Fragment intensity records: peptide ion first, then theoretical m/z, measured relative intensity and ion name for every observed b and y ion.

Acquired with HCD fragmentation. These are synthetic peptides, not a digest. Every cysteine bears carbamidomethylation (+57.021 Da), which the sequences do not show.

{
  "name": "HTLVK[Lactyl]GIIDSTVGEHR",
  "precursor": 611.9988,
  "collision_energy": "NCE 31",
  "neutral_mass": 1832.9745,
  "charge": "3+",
  "peaks": [[156.593, 3, "y2 2+"], [175.119, 48, "y1"], [239.114, 24, "b2"], [249.625, 3, "y4 2+"], [299.159, 25, "y5 2+"], [312.178, 42, "y2"], [326.195, 19, "b5 2+"], [349.683, 7, "y6 2+"], [352.198, 9, "b3"], [354.706, 40, "b6 2+"], [393.199, 17, "y7 2+"], [411.248, 13, "b7 2+"], [441.220, 12, "y3"], [450.712, 12, "y8 2+"], [451.266, 25, "b4"], [467.790, 3, "b8 2+"], [498.242, 100, "y4"], [507.254, 10, "y9 2+"], [563.796, 1, "y10 2+"], [568.819, 2, "b10 2+"], [592.307, 2, "y11 2+"], [597.310, 56, "y5"], [651.382, 30, "b5"], [692.365, 5, "y12 2+"], [698.358, 27, "y6"], [708.404, 78, "b6"], [785.390, 54, "y7"], [798.441, 1, "y14 2+"], [821.488, 64, "b7"], [848.965, 1, "y15 2+"], [900.417, 97, "y8"], [934.572, 11, "b8"], [1013.501, 37, "y9"], [1049.599, 8, "b9"], [1126.585, 1, "y10"], [1136.631, 2, "b10"], [1183.607, 8, "y11"], [1237.679, 2, "b11"], [1383.723, 1, "y12"], [1482.791, 1, "y13"], [1522.811, 1, "b14"]]
}

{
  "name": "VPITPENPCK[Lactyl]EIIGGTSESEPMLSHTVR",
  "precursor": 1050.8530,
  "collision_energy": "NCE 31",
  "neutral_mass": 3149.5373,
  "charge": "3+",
  "peaks": [[175.119, 100, "y1"], [197.128, 88, "b2"], [256.651, 3, "y4 2+"], [274.187, 14, "y2"], [310.213, 48, "b3"], [356.709, 11, "y6 2+"], [375.235, 38, "y3"], [411.260, 62, "b4"], [470.755, 61, "y8 2+"], [512.294, 26, "y4"], [578.793, 11, "y10 2+"], [599.326, 23, "y5"], [604.803, 11, "b10 2+"], [637.356, 8, "b6"], [686.830, 15, "y12 2+"], [737.354, 3, "y13 2+"], [751.398, 44, "b7"], [794.375, 45, "y15 2+"], [839.429, 3, "b15 2+"], [843.451, 23, "y7"], [848.451, 2, "b8"], [850.917, 23, "y16 2+"], [940.503, 91, "y8"], [971.981, 9, "y18 2+"], [997.991, 7, "b18 2+"], [1041.507, 10, "b19 2+"], [1069.546, 49, "y9"], [1072.039, 8, "y19 2+"], [1106.028, 15, "b20 2+"], [1152.054, 9, "y20 2+"], [1156.578, 49, "y10"], [1285.620, 46, "y11"], [1337.641, 5, "b11"], [1372.653, 17, "y12"], [1450.725, 12, "b12"], [1473.700, 6, "y13"], [1530.722, 22, "y14"], [1563.809, 6, "b13"], [1587.743, 48, "y15"], [1620.830, 14, "b14"], [1700.827, 29, "y16"]]
}

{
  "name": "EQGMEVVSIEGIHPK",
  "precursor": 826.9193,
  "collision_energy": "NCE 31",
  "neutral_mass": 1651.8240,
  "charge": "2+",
  "peaks": [[147.113, 41, "y1"], [244.166, 53, "y2"], [258.108, 20, "b2"], [315.130, 56, "b3"], [381.224, 64, "y3"], [397.232, 2, "y7 2+"], [446.170, 12, "b4"], [539.816, 3, "y10 2+"], [551.330, 32, "y5"], [575.213, 7, "b5"], [669.858, 2, "y12 2+"], [674.281, 8, "b6"], [680.373, 35, "y6"], [698.369, 15, "y13 2+"], [753.867, 1, "b14 2+"], [793.457, 12, "y7"], [880.489, 100, "y8"], [979.557, 89, "y9"], [1078.625, 41, "y10"], [1207.668, 36, "y11"], [1395.730, 21, "y13"]]
}

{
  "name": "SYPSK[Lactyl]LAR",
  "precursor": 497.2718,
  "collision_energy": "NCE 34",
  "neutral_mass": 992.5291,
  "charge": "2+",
  "peaks": [[175.119, 14, "y1"], [246.156, 4, "y2"], [251.103, 5, "b2"], [323.698, 1, "y5 2+"], [359.240, 6, "y3"], [372.224, 66, "y6 2+"], [453.756, 1, "y7 2+"], [559.356, 12, "y4"], [646.388, 45, "y5"], [743.441, 100, "y6"], [819.425, 1, "b7"]]
}

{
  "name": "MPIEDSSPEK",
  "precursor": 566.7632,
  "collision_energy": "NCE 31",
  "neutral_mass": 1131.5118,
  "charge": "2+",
  "peaks": [[147.113, 100, "y1"], [229.101, 8, "b2"], [276.155, 14, "y2"], [342.185, 15, "b3"], [373.208, 25, "y3"], [460.240, 6, "y4"], [501.243, 49, "y9 2+"], [547.272, 17, "y5"], [586.254, 2, "b5"], [662.299, 12, "y6"], [760.318, 3, "b7"], [791.342, 32, "y7"], [904.426, 77, "y8"], [986.414, 1, "b9"], [1001.479, 25, "y9"]]
}

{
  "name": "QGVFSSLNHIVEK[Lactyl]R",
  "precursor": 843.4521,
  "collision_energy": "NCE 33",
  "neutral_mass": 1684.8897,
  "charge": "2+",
  "peaks": [[175.119, 100, "y1"], [186.087, 32, "b2"], [285.156, 61, "b3"], [375.235, 51, "y2"], [504.278, 33, "y3"], [603.346, 39, "y4"], [627.844, 9, "y10 2+"], [716.430, 33, "y5"], [967.532, 30, "y7"], [1080.616, 8, "y8"], [1167.648, 20, "y9"], [1254.680, 18, "y10"], [1401.749, 11, "y11"]]
}

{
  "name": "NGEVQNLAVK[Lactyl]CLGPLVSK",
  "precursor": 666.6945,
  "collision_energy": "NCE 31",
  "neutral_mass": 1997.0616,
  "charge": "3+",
  "peaks": [[147.113, 86, "y1"], [172.072, 26, "b2"], [234.145, 89, "y2"], [272.179, 16, "y5 2+"], [333.213, 33, "y3"], [543.350, 49, "y5"], [600.372, 100, "y6"], [642.284, 26, "b6"], [713.456, 32, "y7"], [755.368, 23, "b7"], [776.893, 10, "b14 2+"], [826.405, 48, "b8"], [925.474, 22, "b9"], [1125.590, 3, "b10"]]
}

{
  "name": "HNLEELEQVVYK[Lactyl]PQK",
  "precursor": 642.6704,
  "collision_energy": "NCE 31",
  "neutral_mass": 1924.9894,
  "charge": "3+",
  "peaks": [[138.089, 1, "y2 2+"], [147.113, 28, "y1"], [252.109, 13, "b2"], [275.171, 6, "y2"], [365.193, 16, "b3"], [368.205, 11, "y5 2+"], [368.685, 6, "b6 2+"], [372.224, 100, "y3"], [417.740, 6, "y6 2+"], [433.206, 16, "b7 2+"], [494.236, 20, "b4"], [497.235, 13, "b8 2+"], [546.770, 7, "b9 2+"], [572.340, 28, "y4"], [595.824, 2, "y9 2+"], [623.278, 59, "b5"], [677.836, 2, "b11 2+"], [735.404, 46, "y5"], [736.362, 50, "b6"], [834.472, 40, "y6"], [865.405, 25, "b7"], [890.449, 1, "b14 2+"], [933.540, 12, "y7"], [993.464, 27, "b8"], [1061.599, 9, "y8"], [1092.532, 8, "b9"], [1191.600, 8, "b10"], [1554.780, 3, "b12"]]
}

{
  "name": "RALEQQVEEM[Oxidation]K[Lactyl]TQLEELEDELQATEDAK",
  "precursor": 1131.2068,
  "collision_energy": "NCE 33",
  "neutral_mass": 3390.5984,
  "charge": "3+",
  "peaks": [[147.113, 29, "y1"], [218.150, 50, "y2"], [333.177, 37, "y3"], [341.230, 10, "b3"], [462.219, 31, "y4"], [470.272, 45, "b4"], [563.267, 60, "y5"], [598.331, 37, "b5"], [634.304, 80, "y6"], [726.389, 49, "b6"], [762.363, 49, "y7"], [766.375, 20, "b12 2+"], [825.458, 100, "b7"], [875.447, 57, "y8"], [954.500, 79, "b8"], [1004.490, 39, "y9"], [1072.531, 13, "b17 2+"], [1083.543, 73, "b9"], [1119.516, 42, "y10"], [1230.578, 56, "b10"], [1248.559, 83, "y11"], [1315.629, 18, "b21 2+"], [1361.643, 38, "y12"], [1430.694, 32, "b11"], [1490.686, 18, "y13"], [1619.728, 28, "y14"], [1732.812, 17, "y15"]]
}

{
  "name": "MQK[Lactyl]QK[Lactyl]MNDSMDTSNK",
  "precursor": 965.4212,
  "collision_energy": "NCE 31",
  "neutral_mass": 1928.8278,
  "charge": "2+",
  "peaks": [[147.113, 65, "y1"], [260.106, 34, "b2"], [348.188, 96, "y3"], [449.235, 41, "y4"], [460.222, 100, "b3"], [564.262, 10, "y5"], [588.281, 39, "b4"], [695.303, 19, "y6"], [782.335, 14, "y7"], [788.397, 30, "b5"], [835.347, 30, "b13 2+"], [835.872, 22, "y13 2+"], [897.362, 46, "y8"], [1033.480, 21, "b7"], [1142.445, 19, "y10"], [1342.561, 15, "y11"], [1470.620, 28, "y12"]]
}

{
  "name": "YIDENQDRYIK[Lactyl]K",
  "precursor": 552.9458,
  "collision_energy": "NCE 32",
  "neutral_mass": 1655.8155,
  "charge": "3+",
  "peaks": [[147.113, 34, "y1"], [277.155, 9, "b2"], [347.229, 23, "y2"], [392.182, 2, "b3"], [447.756, 1, "y6 2+"], [460.313, 3, "y3"], [521.224, 1, "b4"], [568.807, 4, "y8 2+"], [623.376, 1, "y4"], [633.328, 13, "y9 2+"], [690.841, 100, "y10 2+"], [747.383, 27, "y11 2+"], [779.477, 6, "y5"], [878.353, 1, "b7"], [894.504, 3, "y6"], [1022.563, 3, "y7"], [1034.454, 11, "b8"], [1136.606, 2, "y8"], [1265.648, 1, "y9"], [1380.675, 1, "y10"]]
}